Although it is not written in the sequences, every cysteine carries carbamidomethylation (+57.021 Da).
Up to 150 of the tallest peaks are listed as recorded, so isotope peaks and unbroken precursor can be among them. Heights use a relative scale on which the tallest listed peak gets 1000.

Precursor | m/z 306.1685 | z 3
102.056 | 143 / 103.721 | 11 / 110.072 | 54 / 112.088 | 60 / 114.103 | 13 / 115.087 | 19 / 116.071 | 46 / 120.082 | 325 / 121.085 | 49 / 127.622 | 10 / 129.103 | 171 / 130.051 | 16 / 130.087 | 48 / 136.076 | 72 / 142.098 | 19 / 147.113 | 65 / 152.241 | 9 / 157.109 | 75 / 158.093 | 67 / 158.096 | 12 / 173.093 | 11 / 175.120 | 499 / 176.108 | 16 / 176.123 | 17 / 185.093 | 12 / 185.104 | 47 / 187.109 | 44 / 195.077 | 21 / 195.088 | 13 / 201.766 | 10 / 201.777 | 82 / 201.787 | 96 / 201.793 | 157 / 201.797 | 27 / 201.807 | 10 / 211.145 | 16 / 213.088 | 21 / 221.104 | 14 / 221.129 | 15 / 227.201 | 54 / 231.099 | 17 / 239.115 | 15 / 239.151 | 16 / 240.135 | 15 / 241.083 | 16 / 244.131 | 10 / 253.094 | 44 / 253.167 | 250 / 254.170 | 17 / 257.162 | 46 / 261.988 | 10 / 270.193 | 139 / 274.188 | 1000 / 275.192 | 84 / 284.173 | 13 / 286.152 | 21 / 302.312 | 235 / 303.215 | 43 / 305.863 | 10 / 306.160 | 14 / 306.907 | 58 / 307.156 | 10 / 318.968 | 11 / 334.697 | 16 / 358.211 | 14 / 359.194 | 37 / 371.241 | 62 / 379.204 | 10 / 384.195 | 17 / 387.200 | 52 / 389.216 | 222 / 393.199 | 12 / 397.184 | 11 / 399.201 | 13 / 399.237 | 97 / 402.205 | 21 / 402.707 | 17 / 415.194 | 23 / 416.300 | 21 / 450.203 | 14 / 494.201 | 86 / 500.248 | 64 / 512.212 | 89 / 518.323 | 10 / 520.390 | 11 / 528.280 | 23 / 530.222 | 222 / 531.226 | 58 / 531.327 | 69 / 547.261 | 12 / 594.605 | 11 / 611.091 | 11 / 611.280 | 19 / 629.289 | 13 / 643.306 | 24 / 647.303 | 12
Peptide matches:
- LREEDVR - very strong, 99%
Modifications: none; Chemical formula: C37H65N13O14; Calculated mass: 915.4774 Da; Precursor mass error: +6.8 ppm; Matched intensity: 55%; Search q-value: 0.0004; Protein: NLR family pyrin domain containing 5 (NLRP5, F1MT67); Residues: 824-830; Taxon: Bos taurus; Observed mass: 915.484 Da; Order not shown by the fragments: none
Peak identities: 102.056 = immonium E; 112.088 = immonium R-NH3; 157.109 = y1-H2O; 158.093 = y1-NH3; 175.120 = y1; 176.123 = y1 iso1; 253.167 = b2-NH3; 254.170 = b2-NH3 iso1; 257.162 = y2-NH3; 270.193 = b2; 274.188 = y2; 275.192 = y2 iso1; 286.152 = RE internal; 371.241 = a3; 389.216 = y3; 393.199 = y6-H2O(2+); 397.184 = REE-H2O internal; 399.237 = b3; 402.205 = y6(2+); 402.707 = y6(2+) iso1; 415.194 = REE internal; 500.248 = y4-H2O; 528.280 = b4; 530.222 = REED internal; 531.226 = REED internal iso1; 629.289 = y5-H2O; 643.306 = b5; 647.303 = y5

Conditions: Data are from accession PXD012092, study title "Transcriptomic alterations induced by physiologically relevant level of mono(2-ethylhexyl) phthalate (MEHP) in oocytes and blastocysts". The biological source of the sample is Bos taurus. Experimental condition: material: in vitro matured oocytes (pool of 200). Digest: trypsin. Acquired on Q Exactive.